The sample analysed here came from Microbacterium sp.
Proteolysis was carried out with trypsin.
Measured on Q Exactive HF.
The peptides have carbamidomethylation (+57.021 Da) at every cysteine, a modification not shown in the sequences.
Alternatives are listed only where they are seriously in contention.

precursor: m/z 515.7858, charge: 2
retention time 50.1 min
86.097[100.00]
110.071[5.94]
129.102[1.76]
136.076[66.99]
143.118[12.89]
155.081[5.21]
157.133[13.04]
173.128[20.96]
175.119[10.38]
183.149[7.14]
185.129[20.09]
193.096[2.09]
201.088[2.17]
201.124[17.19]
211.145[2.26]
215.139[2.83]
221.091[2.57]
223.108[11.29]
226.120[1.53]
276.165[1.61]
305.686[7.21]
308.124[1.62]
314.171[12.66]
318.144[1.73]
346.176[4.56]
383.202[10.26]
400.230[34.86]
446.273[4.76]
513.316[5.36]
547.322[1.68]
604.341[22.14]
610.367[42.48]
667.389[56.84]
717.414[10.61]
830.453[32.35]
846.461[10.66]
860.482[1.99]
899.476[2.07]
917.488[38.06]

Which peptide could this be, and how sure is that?
- ISYGPLPQR [99%]

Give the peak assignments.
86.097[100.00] [imm(L/I)]
110.071[5.94] [n/a]
129.102[1.76] [n/a]
136.076[66.99] [imm(Y)]
143.118[12.89] [n/a]
155.081[5.21] [GP internal]
157.133[13.04] [n/a]
173.128[20.96] [a2]
175.119[10.38] [y1]
183.149[7.14] [PL-CO internal]
185.129[20.09] [n/a]
193.096[2.09] [YG-CO internal]
201.088[2.17] [n/a]
201.124[17.19] [b2]
211.145[2.26] [PL internal]
215.139[2.83] [n/a]
221.091[2.57] [YG internal]
223.108[11.29] [n/a]
226.120[1.53] [PQ internal]
276.165[1.61] [n/a]
305.686[7.21] [y5++]
308.124[1.62] [SYG internal]
314.171[12.66] [n/a]
318.144[1.73] [YGP internal]
346.176[4.56] [b3-H2O]
383.202[10.26] [y3-NH3]
400.230[34.86] [y3]
446.273[4.76] [n/a]
513.316[5.36] [y4]
547.322[1.68] [n/a]
604.341[22.14] [n/a]
610.367[42.48] [y5]
667.389[56.84] [y6]
717.414[10.61] [n/a]
830.453[32.35] [y7]
846.461[10.66] [n/a]
860.482[1.99] [n/a]
899.476[2.07] [y8-H2O]
917.488[38.06] [y8]

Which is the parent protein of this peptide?
Isocitrate lyase/phosphoenolpyruvate mutase family protein (F6W70_06675, A0AAD3X4D9, Microbacterium maritypicum), residues 221 to 229; it is shared, with other genes numbering 3.

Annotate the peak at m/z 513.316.
The m/z 513.316 peak is y4, meaning the last 4 residues (LPQR), charge 1+.